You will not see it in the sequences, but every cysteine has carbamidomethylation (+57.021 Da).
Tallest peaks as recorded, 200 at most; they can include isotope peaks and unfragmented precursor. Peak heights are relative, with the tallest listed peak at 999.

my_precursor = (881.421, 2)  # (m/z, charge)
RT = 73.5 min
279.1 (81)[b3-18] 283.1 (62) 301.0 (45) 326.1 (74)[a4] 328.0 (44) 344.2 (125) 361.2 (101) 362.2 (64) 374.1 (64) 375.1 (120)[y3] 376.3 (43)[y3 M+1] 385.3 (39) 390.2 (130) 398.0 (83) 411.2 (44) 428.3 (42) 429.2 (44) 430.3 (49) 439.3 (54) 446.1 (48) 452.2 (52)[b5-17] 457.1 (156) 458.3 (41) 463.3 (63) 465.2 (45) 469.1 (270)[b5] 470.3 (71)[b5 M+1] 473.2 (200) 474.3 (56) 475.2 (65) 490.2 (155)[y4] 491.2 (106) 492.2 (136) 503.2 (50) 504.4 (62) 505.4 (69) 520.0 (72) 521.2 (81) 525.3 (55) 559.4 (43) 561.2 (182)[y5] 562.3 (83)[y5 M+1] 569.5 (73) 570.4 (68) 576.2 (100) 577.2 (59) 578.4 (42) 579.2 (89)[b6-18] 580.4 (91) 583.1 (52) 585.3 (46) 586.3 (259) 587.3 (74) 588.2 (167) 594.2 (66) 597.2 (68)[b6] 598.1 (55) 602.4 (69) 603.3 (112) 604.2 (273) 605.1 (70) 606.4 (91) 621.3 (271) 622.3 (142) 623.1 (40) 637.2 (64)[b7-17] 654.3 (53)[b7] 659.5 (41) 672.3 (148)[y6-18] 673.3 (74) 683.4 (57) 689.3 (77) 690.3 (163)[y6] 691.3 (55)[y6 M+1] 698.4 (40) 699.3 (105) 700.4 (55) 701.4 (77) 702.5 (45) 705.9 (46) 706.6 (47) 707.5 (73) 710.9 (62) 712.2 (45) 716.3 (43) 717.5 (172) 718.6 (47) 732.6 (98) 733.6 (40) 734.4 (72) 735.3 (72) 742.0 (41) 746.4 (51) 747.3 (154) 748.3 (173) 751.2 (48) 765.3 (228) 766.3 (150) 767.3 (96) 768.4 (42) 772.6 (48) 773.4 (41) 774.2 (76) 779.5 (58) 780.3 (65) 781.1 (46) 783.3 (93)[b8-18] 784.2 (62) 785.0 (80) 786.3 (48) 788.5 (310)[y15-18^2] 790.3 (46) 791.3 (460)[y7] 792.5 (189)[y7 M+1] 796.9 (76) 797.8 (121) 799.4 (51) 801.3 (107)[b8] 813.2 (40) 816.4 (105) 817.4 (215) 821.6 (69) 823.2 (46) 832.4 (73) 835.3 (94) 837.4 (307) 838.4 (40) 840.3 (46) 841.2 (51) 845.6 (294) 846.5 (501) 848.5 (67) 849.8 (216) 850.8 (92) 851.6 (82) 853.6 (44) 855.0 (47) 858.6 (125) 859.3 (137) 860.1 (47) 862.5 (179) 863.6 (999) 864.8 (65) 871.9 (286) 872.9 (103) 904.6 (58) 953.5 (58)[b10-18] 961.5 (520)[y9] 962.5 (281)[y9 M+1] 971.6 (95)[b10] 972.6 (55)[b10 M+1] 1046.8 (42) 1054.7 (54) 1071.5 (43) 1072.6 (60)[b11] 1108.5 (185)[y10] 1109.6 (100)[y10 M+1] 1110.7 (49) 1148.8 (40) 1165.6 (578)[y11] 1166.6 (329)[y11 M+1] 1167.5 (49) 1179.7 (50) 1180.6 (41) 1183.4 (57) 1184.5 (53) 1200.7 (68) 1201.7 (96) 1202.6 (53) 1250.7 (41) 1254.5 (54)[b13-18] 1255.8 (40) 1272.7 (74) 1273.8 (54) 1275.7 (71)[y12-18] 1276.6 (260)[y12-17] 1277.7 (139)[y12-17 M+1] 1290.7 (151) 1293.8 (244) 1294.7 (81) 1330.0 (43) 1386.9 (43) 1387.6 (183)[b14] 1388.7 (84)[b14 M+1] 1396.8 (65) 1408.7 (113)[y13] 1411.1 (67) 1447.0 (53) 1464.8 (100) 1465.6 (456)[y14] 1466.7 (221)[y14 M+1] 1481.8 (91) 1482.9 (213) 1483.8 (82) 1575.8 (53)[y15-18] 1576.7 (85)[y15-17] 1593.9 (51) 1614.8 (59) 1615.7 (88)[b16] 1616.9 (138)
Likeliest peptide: APQGN(deam)QGFGLTEADLDK
Confidence in the match: probable, 95%
Chemical formula: C75H116N20O29; Calculated monoisotopic mass: 1760.8217 Da; Explained intensity: 32%; Backbone bonds with an ion: 12 of 16; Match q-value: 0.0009; Protein's organism: Thermaerobacillus caldiproteolyticus; Precursor neutral mass: 1760.827 Da; Order not fixed by the main ion series: A1-Q3, G9-L10, L15-D16

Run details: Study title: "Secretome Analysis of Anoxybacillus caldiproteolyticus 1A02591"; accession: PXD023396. Source organism: Thermaerobacillus caldiproteolyticus. Conditions of this sample: strain: 1A02591; material: culture supernatant (secretome); medium: casein medium (0.3% casein, 0.2% yeast extract, artificial seawater, pH 7.5); time: 12 h growth at 55°C; extract: TCA/acetone precipitated proteins, trypsin digest; genome: JAEILW000000000. The peptides result from digestion with trypsin. MS instrument: LTQ Orbitrap Elite | fragmentation: CID. Expect fragment mass errors of up to 0.5 m/z.